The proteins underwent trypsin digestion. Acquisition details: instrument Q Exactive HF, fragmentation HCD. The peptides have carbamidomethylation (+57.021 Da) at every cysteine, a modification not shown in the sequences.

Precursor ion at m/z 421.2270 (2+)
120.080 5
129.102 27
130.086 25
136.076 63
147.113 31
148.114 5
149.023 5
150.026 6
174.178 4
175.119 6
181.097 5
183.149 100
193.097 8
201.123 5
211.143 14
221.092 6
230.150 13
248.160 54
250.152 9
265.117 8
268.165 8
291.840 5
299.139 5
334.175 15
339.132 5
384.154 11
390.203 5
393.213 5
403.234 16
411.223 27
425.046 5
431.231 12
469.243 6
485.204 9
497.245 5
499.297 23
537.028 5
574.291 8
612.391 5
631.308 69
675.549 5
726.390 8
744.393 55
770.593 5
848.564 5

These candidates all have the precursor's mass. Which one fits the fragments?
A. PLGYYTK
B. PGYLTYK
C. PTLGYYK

Choice A, PLGYYTK. b and y ions matched in the spectrum: 9 for A, 4 for B and 2 for C.

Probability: 99%
Labelled peaks: 147.113 = y1, 248.160 = y2, 411.223 = y3, 574.291 = y4, 631.308 = y5, 744.393 = y6, 211.143 = b2, 268.165 = b3, 431.231 = b4, 129.102 = y1-H2O, 130.086 = y1-NH3, 230.150 = y2-H2O, 393.213 = y3-H2O, 726.390 = y6-H2O, 250.152 = b3-H2O, 183.149 = a2, 403.234 = a4, 193.097 = int GY-CO, 221.092 = int GY, 265.117 = int YT, 334.175 = int LGY, 384.154 = int GYY, 485.204 = int GYYT, 136.076 = Imm-Y, 148.114 = y1 iso1